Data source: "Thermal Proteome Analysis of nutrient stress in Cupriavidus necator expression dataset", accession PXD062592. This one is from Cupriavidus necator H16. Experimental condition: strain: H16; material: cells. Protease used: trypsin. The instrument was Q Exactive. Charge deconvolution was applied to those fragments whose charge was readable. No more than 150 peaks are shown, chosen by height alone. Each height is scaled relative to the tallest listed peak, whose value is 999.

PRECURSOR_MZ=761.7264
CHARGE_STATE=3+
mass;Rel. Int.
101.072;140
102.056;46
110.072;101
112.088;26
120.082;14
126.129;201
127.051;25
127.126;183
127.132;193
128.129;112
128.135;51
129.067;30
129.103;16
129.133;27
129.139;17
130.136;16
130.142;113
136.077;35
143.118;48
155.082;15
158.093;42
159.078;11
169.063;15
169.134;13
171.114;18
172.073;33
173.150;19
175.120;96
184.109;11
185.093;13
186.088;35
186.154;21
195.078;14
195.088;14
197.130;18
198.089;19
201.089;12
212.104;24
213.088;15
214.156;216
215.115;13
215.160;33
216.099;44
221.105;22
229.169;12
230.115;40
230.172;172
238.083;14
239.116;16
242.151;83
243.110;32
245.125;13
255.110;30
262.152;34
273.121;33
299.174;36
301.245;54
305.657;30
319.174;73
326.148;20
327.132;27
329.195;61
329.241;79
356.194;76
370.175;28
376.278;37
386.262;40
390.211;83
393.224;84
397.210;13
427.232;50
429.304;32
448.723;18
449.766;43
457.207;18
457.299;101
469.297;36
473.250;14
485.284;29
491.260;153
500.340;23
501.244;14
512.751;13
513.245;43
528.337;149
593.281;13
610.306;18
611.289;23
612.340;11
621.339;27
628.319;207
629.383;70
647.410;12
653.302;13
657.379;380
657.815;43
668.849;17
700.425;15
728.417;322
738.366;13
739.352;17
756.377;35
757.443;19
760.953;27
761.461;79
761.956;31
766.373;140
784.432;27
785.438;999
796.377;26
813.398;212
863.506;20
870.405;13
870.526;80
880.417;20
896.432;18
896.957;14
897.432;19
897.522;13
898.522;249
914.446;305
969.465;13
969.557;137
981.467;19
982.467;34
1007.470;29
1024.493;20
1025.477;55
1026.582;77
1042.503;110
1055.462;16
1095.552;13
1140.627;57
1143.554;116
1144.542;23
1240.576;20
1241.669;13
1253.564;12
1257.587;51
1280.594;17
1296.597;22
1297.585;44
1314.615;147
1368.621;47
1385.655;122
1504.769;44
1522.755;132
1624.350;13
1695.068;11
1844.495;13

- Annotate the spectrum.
  175.120: y1
262.152: y2
319.174: y3
390.211: y4
491.260: y5
628.319: y6
756.377: y7
813.398: y8
914.446: y9
1042.503: y10
1143.554: y11
1257.587: y12
1314.615: y13
657.815: y13(2+)
1385.655: y14
329.241: b1
386.262: b2
457.299: b3
528.337: b4
657.379: b5
728.417: b6
785.438: b7
898.522: b8
969.557: b9
1026.582: b10
1140.627: b11
1241.669: b12
896.957: b17(2+)
158.093: y1-NH3
245.125: y2-NH3
473.250: y5-H2O
610.306: y6-H2O
611.289: y6-NH3
305.657: y6-H2O(2+)
738.366: y7-H2O
739.352: y7-NH3
370.175: y7-NH3(2+)
796.377: y8-NH3
896.432: y9-H2O
448.723: y9-H2O(2+)
1024.493: y10-H2O
1025.477: y10-NH3
512.751: y10-H2O(2+)
513.245: y10-NH3(2+)
1240.576: y12-NH3
1296.597: y13-H2O
1297.585: y13-NH3
1368.621: y14-NH3
969.465: y21-NH3(2+)
301.245: a1
429.304: a3
500.340: a4
629.383: a5
700.425: a6
757.443: a7
870.526: a8
129.067: int(GA)
143.118: int(GI-CO)
159.078: int(TG)
171.114: int(GI)
172.073: int(GN)
186.088: int(GQ)
198.089: int(NT-H2O)
201.089: int(AE)
212.104: int(TQ-H2O)
216.099: int(NT)
221.105: int(HT-H2O)
230.115: int(TQ)
239.116: int(HT)
242.151: int(AGI)
243.110: int(AGN)
255.110: int(GNT-H2O)
273.121: int(GNT)
299.174: int(GIAG)
356.194: int(IAGN)
101.072: imm(Q)
102.056: imm(E)
110.072: imm(H)
112.088: imm(R-NH3)
230.172: whole tag
126.129: reporter ion
127.126: reporter ion
127.132: reporter ion
128.129: reporter ion
128.135: reporter ion
129.133: reporter ion
129.139: reporter ion
130.136: reporter ion
130.142: reporter ion
897.432: y9-H2O isotope

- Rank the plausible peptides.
  [TMT6plex]-VGAAEAGIAGNTQTGQHTAGSR (0.99)

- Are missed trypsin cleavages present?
  It has none.

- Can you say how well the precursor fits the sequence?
  Referenced to the computed m/z of 761.7262, the error is +0.3 ppm.

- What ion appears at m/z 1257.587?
  The peak at m/z 1257.587 belongs to y12, i.e. the last 12 residues (NTQTGQHTAGSR), charge 1+.